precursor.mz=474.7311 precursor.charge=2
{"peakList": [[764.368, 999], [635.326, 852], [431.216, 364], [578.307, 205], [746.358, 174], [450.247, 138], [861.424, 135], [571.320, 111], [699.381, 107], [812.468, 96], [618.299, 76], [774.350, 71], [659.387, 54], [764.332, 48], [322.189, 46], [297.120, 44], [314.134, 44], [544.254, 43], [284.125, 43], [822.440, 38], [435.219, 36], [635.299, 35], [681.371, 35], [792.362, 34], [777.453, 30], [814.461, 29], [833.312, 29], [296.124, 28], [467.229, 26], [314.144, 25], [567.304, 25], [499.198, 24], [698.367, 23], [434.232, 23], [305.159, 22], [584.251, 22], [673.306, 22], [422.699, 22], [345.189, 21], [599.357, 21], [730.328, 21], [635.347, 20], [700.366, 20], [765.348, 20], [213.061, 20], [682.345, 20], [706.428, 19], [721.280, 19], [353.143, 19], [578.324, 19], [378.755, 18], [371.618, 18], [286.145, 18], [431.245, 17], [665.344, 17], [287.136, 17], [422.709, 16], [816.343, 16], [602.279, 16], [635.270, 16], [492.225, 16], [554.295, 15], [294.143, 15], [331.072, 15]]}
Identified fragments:
- 284.125: int PEG
- 286.145: a3
- 296.124: b3-H2O
- 305.159: y2-NH3
- 314.134: b3
- 322.189: y2
- 353.143: b4-H2O
- 422.699: y7-NH3++
- 431.216: y7++
- 450.247: y3
- 578.307: y4
- 618.299: y5-NH3
- 635.326: y5
- 746.358: y6-H2O
- 764.368: y6
- 774.350: b7
- 861.424: y7
Peptide call: SPEGQQFR, 0.99
Mods: none; Molecular formula: C40H61N13O14; Precursor error: +1.6 ppm; Backbone bonds with an ion: 7 of 7; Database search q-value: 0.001; Neutral mass: 947.448 Da

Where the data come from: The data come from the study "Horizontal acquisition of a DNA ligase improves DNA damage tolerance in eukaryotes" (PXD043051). Sample origin: Adineta vaga. The sample: material: whole animal soluble protein extract. Proteins were subjected to digestion with trypsin. Source instrument: timsTOF Pro.